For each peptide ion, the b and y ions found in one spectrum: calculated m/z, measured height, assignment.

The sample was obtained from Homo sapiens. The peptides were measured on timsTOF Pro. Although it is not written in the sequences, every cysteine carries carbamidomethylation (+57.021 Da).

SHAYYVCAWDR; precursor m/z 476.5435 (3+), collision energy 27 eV
* 290.1459 = 35 = y2
* 296.1353 = 100 = b3
* 459.1987 = 28 = b4
* 476.2252 = 41 = y3
* 547.2623 = 33 = y4
* 622.2620 = 51 = b5
* 707.2930 = 39 = y5
* 721.3304 = 26 = b6

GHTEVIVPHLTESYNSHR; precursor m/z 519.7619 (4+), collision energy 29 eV
* 296.1353 = 89 = b3
* 368.7030 = 93 = b7(2+)
* 399.2099 = 70 = y3
* 513.2528 = 77 = y4
* 524.2463 = 100 = b5
* 542.3009 = 94 = b10(2+)
* 637.3304 = 66 = b6
* 657.3461 = 58 = b12(2+)
* 676.3162 = 7 = y5
* 700.8621 = 70 = b13(2+)
* 736.3988 = 60 = b7
* 892.3907 = 51 = y7

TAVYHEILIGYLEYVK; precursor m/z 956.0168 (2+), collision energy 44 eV
* 701.3253 = 92 = b6
* 814.4094 = 98 = b7
* 814.4345 = 50 = y6
* 871.4560 = 79 = y7
* 927.4935 = 99 = b8
* 1040.5775 = 38 = b9
* 1260.6624 = 100 = b11

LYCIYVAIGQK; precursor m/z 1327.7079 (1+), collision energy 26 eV
* 437.1853 = 43 = b3
* 445.2769 = 100 = y4
* 713.3327 = 77 = b5
* 996.5223 = 67 = b8
* 1051.5604 = 59 = y9

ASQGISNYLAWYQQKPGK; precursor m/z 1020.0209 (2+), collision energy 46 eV
* 301.1870 = 54 = y3
* 344.1565 = 65 = b4
* 429.2820 = 95 = y4
* 457.2405 = 86 = b5
* 685.3992 = 85 = y6
* 821.3788 = 100 = b8
* 848.4625 = 84 = y7
* 934.4629 = 67 = b9
* 1005.5000 = 88 = b10
* 1034.5417 = 87 = y8
* 1105.5789 = 76 = y9
* 1191.5793 = 9 = b11
* 1218.6630 = 66 = y10
* 1354.6426 = 65 = b12

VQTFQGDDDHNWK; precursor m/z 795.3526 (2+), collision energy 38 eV
* 447.2350 = 63 = y3
* 604.3090 = 57 = b5
* 699.3209 = 100 = y5
* 776.3574 = 58 = b7
* 814.3478 = 83 = y6
* 891.3843 = 56 = b8
* 986.3962 = 38 = y8
* 1114.4548 = 89 = y9
* 1257.5131 = 68 = b11
* 1261.5232 = 47 = y10
* 1362.5709 = 50 = y11

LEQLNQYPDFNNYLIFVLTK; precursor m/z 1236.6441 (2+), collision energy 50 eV
* 361.2445 = 40 = y3
* 371.1925 = 57 = b3
* 460.3130 = 100 = y4
* 484.2766 = 76 = b4
* 598.3195 = 25 = b5
* 607.3813 = 57 = y5
* 720.4655 = 48 = y6
* 726.3781 = 48 = b6
* 833.5495 = 38 = y7
* 889.4414 = 77 = b7
* 986.4942 = 79 = b8
* 996.6129 = 69 = y8
* 1248.5895 = 11 = b10
* 1371.7671 = 64 = y11
* 1583.8468 = 52 = y13

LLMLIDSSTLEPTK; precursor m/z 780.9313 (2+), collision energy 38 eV
* 345.2133 = 75 = y3
* 358.2159 = 100 = b3
* 471.3000 = 76 = b4
* 474.2558 = 63 = y4
* 587.3399 = 75 = y5
* 688.3876 = 46 = y6
* 699.4109 = 67 = b6
* 775.4196 = 63 = y7
* 862.4517 = 84 = y8
* 977.4786 = 53 = y9
* 1090.5626 = 65 = y10
* 1203.6467 = 44 = y11
* 1334.6873 = 29 = y12

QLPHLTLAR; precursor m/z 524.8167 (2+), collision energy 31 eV
* 359.2401 = 16 = y3
* 460.2878 = 26 = y4
* 573.3719 = 31 = y5
* 710.4308 = 25 = y6
* 807.4835 = 100 = y7

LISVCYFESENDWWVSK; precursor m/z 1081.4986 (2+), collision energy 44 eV
* 227.1754 = 42 = b2
* 314.2074 = 100 = b3
* 519.2925 = 35 = y4
* 705.3719 = 17 = y5
* 736.3698 = 28 = b6
* 883.4382 = 40 = b7
* 934.4418 = 19 = y7
* 1012.4808 = 12 = b8
* 1063.4844 = 25 = y8
* 1099.5128 = 18 = b9
* 1150.5164 = 30 = y9
* 1426.6273 = 21 = y11
* 1589.6907 = 27 = y12

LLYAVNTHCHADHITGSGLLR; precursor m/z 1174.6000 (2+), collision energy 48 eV
* 560.3442 = 37 = b5
* 953.5527 = 54 = y9
* 1068.5796 = 44 = y10
* 1209.5834 = 46 = b10
* 1276.6757 = 100 = y12
* 1395.6473 = 18 = b12

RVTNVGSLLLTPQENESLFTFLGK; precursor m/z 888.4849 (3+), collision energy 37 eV
* 470.7823 = 100 = b9(2+)
* 570.3358 = 83 = b5
* 577.8482 = 70 = b11(2+)
* 714.3893 = 45 = b7
* 755.3828 = 60 = y13(2+)
* 805.9067 = 85 = y14(2+)
* 827.4734 = 33 = b8
* 912.5189 = 20 = y8
* 940.5574 = 36 = b9
* 1053.6415 = 35 = b10
* 1154.6892 = 51 = b11
* 1155.6045 = 56 = y10
* 1509.7584 = 40 = y13